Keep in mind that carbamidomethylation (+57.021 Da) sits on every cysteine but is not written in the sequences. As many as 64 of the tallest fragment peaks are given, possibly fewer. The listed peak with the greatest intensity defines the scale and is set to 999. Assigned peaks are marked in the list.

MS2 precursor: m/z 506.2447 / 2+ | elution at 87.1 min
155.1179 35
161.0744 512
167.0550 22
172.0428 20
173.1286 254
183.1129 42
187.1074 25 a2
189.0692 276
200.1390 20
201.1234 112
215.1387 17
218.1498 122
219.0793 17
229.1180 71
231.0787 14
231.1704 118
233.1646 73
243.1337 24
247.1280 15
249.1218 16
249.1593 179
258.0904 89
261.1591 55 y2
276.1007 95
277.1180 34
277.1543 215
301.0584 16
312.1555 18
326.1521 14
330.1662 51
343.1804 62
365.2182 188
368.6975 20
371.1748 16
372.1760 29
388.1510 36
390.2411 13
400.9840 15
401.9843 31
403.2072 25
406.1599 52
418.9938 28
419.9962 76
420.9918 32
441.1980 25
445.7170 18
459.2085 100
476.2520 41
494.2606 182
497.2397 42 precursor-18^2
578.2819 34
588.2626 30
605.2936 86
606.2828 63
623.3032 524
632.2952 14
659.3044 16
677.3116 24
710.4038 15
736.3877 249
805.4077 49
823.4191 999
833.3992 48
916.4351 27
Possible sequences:
1) DVIEM(+15.99)FNK - 60%
Measured neutral mass: 1010.475 Da

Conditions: The sample is from Aquifex aeolicus. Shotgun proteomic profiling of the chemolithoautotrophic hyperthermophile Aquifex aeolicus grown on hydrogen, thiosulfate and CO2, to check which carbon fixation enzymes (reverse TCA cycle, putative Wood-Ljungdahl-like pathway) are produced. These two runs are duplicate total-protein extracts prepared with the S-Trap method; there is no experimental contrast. The proteins were cleaved with trypsin. Measured on Q Exactive (HCD).